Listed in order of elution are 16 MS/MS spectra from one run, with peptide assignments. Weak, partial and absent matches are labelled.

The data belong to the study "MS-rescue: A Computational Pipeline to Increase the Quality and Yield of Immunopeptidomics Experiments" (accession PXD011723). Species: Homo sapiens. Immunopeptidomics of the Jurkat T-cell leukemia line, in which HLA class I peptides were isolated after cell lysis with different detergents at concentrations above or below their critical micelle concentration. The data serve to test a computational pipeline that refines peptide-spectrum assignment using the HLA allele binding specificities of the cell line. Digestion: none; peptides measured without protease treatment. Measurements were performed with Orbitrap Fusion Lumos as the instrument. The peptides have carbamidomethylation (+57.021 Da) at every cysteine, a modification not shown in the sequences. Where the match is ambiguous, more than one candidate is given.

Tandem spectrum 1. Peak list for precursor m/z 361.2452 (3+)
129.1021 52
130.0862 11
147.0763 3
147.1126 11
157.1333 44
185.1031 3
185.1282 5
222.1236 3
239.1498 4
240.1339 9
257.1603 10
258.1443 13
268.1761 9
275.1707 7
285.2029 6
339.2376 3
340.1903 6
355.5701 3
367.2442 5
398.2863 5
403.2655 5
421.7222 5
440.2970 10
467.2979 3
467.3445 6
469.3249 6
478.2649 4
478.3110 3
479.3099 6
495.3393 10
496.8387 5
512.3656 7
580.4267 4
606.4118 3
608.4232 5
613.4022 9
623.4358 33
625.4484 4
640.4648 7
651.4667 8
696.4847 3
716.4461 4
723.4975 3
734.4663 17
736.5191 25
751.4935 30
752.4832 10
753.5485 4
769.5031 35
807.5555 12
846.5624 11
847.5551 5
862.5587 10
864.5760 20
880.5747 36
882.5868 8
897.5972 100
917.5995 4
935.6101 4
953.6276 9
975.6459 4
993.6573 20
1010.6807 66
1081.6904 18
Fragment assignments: 129.1021 -> y1-H2O; 130.0862 -> y1-NH3; 147.1126 -> y1; 157.1333 -> a2; 185.1282 -> b2; 257.1603 -> y2-H2O; 258.1443 -> y2-NH3; 275.1707 -> y2; 285.2029 -> int KR; 339.2376 -> int PIK; 355.5701 -> p-NH3+++; 367.2442 -> int RPI; 398.2863 -> int LKR; 403.2655 -> y3; 467.2979 -> int PIKQ; 469.3249 -> b4; 495.3393 -> int LKRP; 613.4022 -> y5; 752.4832 -> y6-NH3; 769.5031 -> y6; 807.5555 -> b7; 880.5747 -> y7-NH3; 897.5972 -> y7; 917.5995 -> b8-H2O; 935.6101 -> b8; 993.6573 -> y8-NH3; 1010.6807 -> y8
Call: ALKRPIKQK (almost certain)

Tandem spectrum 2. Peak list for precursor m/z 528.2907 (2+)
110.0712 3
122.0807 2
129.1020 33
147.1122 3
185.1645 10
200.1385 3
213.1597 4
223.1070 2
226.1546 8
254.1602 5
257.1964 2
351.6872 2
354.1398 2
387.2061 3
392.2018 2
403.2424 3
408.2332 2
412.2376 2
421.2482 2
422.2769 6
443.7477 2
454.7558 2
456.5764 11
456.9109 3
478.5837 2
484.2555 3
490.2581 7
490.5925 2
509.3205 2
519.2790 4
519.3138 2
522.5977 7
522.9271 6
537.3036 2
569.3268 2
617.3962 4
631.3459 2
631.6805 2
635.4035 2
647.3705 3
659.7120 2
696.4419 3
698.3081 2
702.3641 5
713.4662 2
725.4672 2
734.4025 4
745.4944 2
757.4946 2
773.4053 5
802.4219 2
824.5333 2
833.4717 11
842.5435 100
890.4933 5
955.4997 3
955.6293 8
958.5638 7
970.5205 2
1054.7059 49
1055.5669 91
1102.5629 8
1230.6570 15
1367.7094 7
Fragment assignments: 110.0712 -> H immonium; 223.1070 -> y2; 254.1602 -> b2; 408.2332 -> b7-H2O++; 519.2790 -> b4; 537.3036 -> y5; 647.3705 -> b5; 734.4025 -> b6; 802.4219 -> y7; 833.4717 -> b7; 890.4933 -> b8; 1055.5669 -> p
Call: RPHQKSVGF (highly likely)

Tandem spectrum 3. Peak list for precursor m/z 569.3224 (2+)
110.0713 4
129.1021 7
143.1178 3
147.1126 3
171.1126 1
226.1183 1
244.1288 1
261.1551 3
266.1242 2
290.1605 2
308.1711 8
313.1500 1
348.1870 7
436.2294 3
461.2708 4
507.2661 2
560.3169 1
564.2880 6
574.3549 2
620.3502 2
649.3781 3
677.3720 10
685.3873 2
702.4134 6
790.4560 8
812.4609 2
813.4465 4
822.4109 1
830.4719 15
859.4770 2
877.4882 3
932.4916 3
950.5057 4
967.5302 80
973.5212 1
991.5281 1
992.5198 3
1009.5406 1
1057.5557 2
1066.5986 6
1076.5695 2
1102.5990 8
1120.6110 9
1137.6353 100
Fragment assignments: 110.0713 -> H immonium; 129.1021 -> y1-H2O; 143.1178 -> a2; 147.1126 -> y1; 171.1126 -> b2; 244.1288 -> y2-NH3; 261.1551 -> y2; 266.1242 -> int HQ; 290.1605 -> b3-H2O; 308.1711 -> b3; 348.1870 -> y3; 436.2294 -> b4; 461.2708 -> y4; 507.2661 -> int HQQI; 560.3169 -> p-H2O++; 564.2880 -> b5; 574.3549 -> y5; 649.3781 -> a6; 677.3720 -> b6; 685.3873 -> y6-NH3; 702.4134 -> y6; 790.4560 -> b7; 812.4609 -> y7-H2O; 813.4465 -> y7-NH3; 830.4719 -> y7; 859.4770 -> b8-H2O; 877.4882 -> b8; 950.5057 -> y8-NH3; 967.5302 -> y8; 973.5212 -> b9-H2O; 991.5281 -> b9; 1066.5986 -> y9; 1137.6353 -> p
Call: AVHQQILSNK (almost certain)

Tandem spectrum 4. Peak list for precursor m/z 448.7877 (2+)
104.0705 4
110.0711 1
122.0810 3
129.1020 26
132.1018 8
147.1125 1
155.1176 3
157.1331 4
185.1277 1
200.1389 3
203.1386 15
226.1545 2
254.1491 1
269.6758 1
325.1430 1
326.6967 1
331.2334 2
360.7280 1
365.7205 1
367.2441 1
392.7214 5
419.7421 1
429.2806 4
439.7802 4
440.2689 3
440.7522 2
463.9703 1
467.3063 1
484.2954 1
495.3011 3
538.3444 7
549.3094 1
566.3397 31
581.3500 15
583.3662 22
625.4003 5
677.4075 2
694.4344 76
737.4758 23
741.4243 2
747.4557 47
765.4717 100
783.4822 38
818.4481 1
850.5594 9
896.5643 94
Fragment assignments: 132.1018 -> y1; 185.1277 -> y2-H2O; 200.1389 -> int AK; 203.1386 -> y2; 331.2334 -> y3; 367.2441 -> b3; 439.7802 -> p-H2O++; 440.2689 -> p-NH3++; 467.3063 -> a5; 495.3011 -> b5; 538.3444 -> a6; 549.3094 -> b6-NH3; 566.3397 -> b6; 581.3500 -> int PRGAAK; 677.4075 -> b7-NH3; 694.4344 -> b7; 737.4758 -> a8; 747.4557 -> b8-H2O; 765.4717 -> b8; 783.4822 -> y8; 896.5643 -> p
Call: LPRGAAKAI (almost certain)

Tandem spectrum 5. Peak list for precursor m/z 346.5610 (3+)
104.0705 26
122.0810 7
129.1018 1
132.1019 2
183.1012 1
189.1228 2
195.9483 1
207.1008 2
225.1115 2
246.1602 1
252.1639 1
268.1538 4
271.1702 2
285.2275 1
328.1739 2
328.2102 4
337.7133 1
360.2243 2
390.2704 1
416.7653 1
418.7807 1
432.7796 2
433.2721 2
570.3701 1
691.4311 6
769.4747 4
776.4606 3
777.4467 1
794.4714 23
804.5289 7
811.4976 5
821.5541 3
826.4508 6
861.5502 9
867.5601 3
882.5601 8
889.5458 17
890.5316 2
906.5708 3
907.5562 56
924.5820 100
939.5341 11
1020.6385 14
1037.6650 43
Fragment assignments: nothing assigned
Call: unknown

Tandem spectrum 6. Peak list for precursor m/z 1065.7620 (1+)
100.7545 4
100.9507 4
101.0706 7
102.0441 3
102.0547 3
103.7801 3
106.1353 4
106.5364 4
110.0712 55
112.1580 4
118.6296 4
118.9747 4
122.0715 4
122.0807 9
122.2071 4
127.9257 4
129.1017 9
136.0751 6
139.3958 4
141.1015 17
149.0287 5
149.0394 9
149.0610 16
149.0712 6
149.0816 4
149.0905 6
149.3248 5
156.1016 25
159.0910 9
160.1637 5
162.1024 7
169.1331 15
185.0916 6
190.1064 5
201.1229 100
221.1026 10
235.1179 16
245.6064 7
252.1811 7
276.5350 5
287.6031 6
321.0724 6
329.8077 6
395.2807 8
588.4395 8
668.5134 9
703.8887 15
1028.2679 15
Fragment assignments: nothing assigned
Call: KRPKALKLL-[Amidated] (about even)

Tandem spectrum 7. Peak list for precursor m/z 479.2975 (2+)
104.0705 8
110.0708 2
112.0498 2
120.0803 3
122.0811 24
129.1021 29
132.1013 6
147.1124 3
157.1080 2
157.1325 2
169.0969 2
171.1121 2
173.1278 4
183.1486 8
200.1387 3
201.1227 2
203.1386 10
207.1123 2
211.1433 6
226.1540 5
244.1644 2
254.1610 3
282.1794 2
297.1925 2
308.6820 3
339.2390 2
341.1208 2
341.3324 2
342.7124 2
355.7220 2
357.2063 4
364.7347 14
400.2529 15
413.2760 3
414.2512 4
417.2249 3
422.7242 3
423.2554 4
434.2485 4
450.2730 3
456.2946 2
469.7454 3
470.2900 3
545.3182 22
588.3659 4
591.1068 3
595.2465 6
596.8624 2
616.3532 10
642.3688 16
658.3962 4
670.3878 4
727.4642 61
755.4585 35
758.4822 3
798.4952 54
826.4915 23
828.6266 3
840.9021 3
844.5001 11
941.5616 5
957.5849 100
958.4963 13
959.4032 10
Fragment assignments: 132.1013 -> y1; 203.1386 -> y2; 254.1610 -> b2; 282.1794 -> int PIA; 339.2390 -> int KPI; 413.2760 -> y4; 417.2249 -> b3; 470.2900 -> p-H2O++; 545.3182 -> b4; 642.3688 -> b5; 670.3878 -> int PYKPIA; 727.4642 -> a6; 755.4585 -> b6; 798.4952 -> a7; 826.4915 -> b7; 957.5849 -> p
Call: RPYKPIAL (highly likely)

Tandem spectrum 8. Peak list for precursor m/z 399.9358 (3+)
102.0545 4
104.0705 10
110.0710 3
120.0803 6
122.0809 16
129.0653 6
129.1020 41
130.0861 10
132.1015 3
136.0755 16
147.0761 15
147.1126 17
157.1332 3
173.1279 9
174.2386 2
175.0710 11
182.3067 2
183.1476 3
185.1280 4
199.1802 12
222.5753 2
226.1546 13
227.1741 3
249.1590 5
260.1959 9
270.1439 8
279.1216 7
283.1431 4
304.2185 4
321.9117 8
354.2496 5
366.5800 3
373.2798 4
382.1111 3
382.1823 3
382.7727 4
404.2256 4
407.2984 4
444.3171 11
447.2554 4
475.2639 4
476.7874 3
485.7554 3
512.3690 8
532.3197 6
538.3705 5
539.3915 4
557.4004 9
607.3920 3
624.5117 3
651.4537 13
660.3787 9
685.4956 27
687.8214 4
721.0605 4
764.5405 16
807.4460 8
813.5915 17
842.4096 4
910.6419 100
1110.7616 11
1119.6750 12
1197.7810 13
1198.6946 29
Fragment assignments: 129.1020 -> y1-H2O; 130.0861 -> y1-NH3; 147.0761 -> a2; 147.1126 -> y1; 157.1332 -> int LA-CO; 175.0710 -> b2; 185.1280 -> int LA; 199.1802 -> int LL-CO; 226.1546 -> int PK; 227.1741 -> int LL; 260.1959 -> y2; 270.1439 -> b3-H2O; 304.2185 -> y8+++; 354.2496 -> int PKK; 373.2798 -> y3; 407.2984 -> y7++; 444.3171 -> y4; 512.3690 -> y9++; 538.3705 -> int PKKLA; 557.4004 -> y5; 651.4537 -> int PKKLAL; 685.4956 -> y6; 813.5915 -> y7; 910.6419 -> y8; 1110.7616 -> y10
Call: SSLPKKLALLK (almost certain)

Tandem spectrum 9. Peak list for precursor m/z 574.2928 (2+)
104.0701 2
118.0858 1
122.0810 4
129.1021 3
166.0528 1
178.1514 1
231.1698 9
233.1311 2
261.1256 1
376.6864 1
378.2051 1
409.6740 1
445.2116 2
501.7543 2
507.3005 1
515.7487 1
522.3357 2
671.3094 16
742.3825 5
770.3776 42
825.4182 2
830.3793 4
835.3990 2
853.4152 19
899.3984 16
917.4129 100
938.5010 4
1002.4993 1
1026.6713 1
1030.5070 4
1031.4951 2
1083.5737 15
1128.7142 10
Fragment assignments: 118.0858 -> y1; 231.1698 -> y2; 233.1311 -> int M[Oxidation]I-CO; 261.1256 -> int M[Oxidation]I; 376.6864 -> b7-H2O++; 378.2051 -> y3; 515.7487 -> b9++; 671.3094 -> b6; 742.3825 -> a7; 770.3776 -> b7; 853.4152 -> b8-CH4SO; 899.3984 -> b8-H2O; 917.4129 -> b8
Call: SPRQSDVM[Oxidation]IV (highly likely)

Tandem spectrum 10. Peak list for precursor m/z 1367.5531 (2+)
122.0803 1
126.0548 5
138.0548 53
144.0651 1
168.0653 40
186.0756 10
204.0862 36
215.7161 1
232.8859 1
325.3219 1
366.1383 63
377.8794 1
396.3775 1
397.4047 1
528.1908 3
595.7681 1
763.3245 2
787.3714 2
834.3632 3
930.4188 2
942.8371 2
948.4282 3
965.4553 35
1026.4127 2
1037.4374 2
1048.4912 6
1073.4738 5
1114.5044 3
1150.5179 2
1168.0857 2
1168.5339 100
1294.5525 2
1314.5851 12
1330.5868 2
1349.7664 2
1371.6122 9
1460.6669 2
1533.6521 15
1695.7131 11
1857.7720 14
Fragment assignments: nothing assigned
Call: unknown

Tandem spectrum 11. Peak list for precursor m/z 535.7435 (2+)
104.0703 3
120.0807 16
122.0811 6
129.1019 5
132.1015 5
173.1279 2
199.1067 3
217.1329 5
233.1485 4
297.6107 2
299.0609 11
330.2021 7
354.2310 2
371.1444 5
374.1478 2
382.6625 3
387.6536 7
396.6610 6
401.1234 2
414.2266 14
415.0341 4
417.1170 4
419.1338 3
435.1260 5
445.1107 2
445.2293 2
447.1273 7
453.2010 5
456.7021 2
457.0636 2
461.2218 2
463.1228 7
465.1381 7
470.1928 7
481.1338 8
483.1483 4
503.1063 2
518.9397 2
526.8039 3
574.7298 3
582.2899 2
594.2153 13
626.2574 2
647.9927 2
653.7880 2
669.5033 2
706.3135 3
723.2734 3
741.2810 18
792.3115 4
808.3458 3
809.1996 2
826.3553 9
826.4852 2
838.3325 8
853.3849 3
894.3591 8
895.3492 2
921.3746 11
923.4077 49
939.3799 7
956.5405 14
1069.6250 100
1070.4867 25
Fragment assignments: 120.0807 -> F immonium; 132.1015 -> y1; 217.1329 -> a2; 233.1485 -> y2; 330.2021 -> y3; 371.1444 -> b6++; 445.2293 -> y4; 453.2010 -> y8-H2O++; 470.1928 -> b8++; 582.2899 -> y5; 594.2153 -> int PEDHD; 626.2574 -> b5; 723.2734 -> b6-H2O; 741.2810 -> b6; 808.3458 -> y7-H2O; 826.3553 -> y7; 838.3325 -> b7; 921.3746 -> b8-H2O; 923.4077 -> y8; 939.3799 -> b8
Call: FPEDHDPTI (almost certain)

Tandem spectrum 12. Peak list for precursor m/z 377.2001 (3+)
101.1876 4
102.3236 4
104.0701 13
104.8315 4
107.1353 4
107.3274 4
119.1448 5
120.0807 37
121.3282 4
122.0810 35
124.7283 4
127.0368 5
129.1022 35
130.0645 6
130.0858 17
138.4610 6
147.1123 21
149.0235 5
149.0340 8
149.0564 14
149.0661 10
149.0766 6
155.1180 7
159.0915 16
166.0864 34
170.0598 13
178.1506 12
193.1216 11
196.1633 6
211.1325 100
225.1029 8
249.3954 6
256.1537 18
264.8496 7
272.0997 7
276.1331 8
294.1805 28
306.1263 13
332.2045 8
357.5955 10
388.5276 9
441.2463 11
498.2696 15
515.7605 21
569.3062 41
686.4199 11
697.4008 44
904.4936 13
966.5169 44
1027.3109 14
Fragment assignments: 120.0807 -> F immonium; 129.1022 -> y1-H2O; 130.0858 -> y1-NH3; 147.1123 -> y1; 159.0915 -> W immonium; 276.1331 -> int AGF; 294.1805 -> y2; 441.2463 -> y3; 498.2696 -> y4; 515.7605 -> y8++; 569.3062 -> y5; 697.4008 -> y6; 966.5169 -> y8-CH4SO
Call: VM[Oxidation]WKAGFFK (highly likely)

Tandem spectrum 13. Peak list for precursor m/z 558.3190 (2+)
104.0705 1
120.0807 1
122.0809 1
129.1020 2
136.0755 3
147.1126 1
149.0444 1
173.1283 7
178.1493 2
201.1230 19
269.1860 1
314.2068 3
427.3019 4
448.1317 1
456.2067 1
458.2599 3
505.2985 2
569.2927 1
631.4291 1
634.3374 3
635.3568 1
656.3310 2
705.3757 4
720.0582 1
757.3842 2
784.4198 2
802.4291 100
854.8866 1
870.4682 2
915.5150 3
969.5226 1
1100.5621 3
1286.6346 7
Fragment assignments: 129.1020 -> y1-H2O; 147.1126 -> y1; 173.1283 -> a2; 201.1230 -> b2; 314.2068 -> b3; 456.2067 -> int PAEGT; 458.2599 -> y9++; 505.2985 -> y5; 569.2927 -> int PAEGTL; 634.3374 -> y6; 705.3757 -> y7; 784.4198 -> y8-H2O; 802.4291 -> y8; 915.5150 -> y9; 969.5226 -> b10
Call: SLIPAEGTLSK (almost certain)

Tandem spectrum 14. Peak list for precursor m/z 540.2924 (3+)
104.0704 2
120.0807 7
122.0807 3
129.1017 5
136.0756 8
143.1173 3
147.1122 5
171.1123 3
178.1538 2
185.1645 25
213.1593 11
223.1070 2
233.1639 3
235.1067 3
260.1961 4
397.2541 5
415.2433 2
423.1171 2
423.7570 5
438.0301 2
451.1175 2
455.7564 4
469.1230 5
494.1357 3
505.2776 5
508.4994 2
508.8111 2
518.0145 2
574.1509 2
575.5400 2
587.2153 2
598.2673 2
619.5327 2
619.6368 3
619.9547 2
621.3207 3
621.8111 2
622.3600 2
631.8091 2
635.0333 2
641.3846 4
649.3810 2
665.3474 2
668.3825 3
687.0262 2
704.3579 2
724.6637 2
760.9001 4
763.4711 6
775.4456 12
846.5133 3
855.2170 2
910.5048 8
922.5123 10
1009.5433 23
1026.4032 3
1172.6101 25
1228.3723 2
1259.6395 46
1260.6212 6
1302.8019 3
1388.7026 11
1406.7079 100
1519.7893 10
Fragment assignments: 120.0807 -> F immonium; 129.1017 -> y1-H2O; 136.0756 -> Y immonium; 147.1122 -> y1; 185.1645 -> a2; 213.1593 -> b2; 235.1067 -> int FS; 260.1961 -> y2; 397.2541 -> y3; 505.2776 -> y8++; 621.3207 -> y10-H2O++; 621.8111 -> y10-NH3++; 775.4456 -> y6; 922.5123 -> y7; 1009.5433 -> y8; 1172.6101 -> y9; 1259.6395 -> y10; 1388.7026 -> y11-H2O; 1406.7079 -> y11; 1519.7893 -> y12
Call: VLFSYSFSYKHLK (almost certain)

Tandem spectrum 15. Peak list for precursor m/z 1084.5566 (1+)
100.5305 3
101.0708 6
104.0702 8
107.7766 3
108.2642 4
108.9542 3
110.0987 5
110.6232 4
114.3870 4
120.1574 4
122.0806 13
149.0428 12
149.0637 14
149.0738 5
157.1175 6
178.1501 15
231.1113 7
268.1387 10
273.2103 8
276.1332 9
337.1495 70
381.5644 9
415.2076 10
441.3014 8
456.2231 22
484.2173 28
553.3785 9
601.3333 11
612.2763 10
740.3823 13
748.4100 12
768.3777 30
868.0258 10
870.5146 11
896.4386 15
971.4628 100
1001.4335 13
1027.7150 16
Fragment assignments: 101.0708 -> Q immonium; 337.1495 -> b3; 456.2231 -> a4; 484.2173 -> b4; 601.3333 -> y5; 612.2763 -> b5; 740.3823 -> a6; 748.4100 -> y6; 768.3777 -> b6; 896.4386 -> b7
Call: [Gln->pyro-Glu]-QPQFQRQGL (almost certain)

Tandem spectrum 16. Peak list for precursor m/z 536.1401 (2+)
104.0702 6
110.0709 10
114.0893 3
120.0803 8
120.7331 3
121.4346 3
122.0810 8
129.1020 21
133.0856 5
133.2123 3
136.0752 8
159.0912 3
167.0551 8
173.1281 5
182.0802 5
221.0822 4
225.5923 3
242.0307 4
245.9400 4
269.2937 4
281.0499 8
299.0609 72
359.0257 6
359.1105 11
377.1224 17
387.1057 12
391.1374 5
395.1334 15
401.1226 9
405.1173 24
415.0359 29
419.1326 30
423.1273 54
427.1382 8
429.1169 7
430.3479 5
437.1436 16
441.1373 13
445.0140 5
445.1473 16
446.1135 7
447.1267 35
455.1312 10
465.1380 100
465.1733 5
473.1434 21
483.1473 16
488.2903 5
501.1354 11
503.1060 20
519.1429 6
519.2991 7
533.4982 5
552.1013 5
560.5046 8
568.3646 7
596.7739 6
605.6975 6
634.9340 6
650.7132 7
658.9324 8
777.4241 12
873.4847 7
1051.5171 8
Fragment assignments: nothing assigned
Call: no peptide assigned